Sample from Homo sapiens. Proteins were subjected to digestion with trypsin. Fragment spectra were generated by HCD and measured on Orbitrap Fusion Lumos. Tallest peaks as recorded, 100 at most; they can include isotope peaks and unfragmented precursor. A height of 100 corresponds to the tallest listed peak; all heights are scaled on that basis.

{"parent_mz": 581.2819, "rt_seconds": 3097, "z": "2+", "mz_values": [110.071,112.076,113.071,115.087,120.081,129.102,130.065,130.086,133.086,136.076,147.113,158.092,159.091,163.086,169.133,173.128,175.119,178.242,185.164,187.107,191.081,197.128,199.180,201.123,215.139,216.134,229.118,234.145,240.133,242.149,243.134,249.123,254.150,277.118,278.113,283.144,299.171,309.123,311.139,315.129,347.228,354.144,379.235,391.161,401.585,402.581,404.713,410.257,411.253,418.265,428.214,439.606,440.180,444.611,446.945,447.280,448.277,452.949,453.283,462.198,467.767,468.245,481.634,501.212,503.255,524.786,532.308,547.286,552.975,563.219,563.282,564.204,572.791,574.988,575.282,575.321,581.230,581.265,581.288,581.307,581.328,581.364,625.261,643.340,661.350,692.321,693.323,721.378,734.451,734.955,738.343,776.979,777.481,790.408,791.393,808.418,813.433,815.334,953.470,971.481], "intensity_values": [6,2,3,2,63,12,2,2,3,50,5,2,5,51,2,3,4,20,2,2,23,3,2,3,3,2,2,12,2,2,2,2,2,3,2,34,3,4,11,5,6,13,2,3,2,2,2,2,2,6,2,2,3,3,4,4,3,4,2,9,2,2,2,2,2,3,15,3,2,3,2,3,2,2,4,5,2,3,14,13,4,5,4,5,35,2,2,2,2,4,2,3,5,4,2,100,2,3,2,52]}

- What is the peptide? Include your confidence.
  (+43.01)-FYFENALSK - probable, 85%

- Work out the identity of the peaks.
  imm. F	120.081
y_1-H2O	129.102
y_1-NH3	130.086
imm. Y	136.076
y_1	147.113
a_1	163.086
b_1	191.081
y_4-NH3^2	201.123
y_2-H2O	216.134
y_2	234.145
internal FE-CO	249.123
internal FE	277.118
internal YF-CO	283.144
internal NAL	299.171
internal YF	311.139
internal ENA	315.129
y_3	347.228
b_2	354.144
internal FEN	391.161
y_7^2	404.713
y_4	418.265
internal ENAL	428.214
internal YFE	440.180
internal FENA	462.198
b_3	501.212
y_5	532.308
y_6-H2O	643.340
y_6	661.350
y_7-H2O	790.408
y_7-NH3	791.393
y_7	808.418
b_6	815.334
y_8-H2O	953.470
y_8	971.481

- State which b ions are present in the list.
  b1, b2, b3 and b6.

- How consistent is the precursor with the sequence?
  The calculated value is m/z 581.2824, and the resulting error is -0.8 ppm.

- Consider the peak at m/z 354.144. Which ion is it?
  The ion observed at m/z 354.144 is b_2. It represents the first 2 residues (FY), charge 1+.